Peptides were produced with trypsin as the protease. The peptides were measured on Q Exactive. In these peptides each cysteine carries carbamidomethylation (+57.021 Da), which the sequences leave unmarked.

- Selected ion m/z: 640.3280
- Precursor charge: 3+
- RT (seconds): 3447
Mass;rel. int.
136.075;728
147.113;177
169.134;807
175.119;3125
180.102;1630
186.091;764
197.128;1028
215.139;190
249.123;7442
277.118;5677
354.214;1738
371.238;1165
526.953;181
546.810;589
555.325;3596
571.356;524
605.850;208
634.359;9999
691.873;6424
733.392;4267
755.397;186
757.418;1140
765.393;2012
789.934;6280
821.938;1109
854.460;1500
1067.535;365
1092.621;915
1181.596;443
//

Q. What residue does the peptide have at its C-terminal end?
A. R (arginine).

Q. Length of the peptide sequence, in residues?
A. Its length is 17 residues.

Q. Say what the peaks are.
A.
175.12 y1 +R
371.24 y3 +PV
571.36 y5 +SI
757.42 y7 +GE
555.33 y10++ +PVR
605.85 y11++ +T
634.36 y12++ +G
691.87 y13++ +D
765.39 y14++ +M(ox)
821.94 y15++ +L
277.12 b2 +FE
354.21 y3-NH3
1092.62 y10-NH3
546.81 y10-NH3++
733.39 y14-CH4SO++
789.93 y15-CH4SO++
249.12 a2
169.13 internal PV-CO
197.13 internal PV

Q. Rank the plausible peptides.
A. FELM(ox)DGTPVRGESIPVR
ID confidence: 99%

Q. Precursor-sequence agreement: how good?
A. The computed m/z is 640.3279; the error is therefore +0.2 ppm.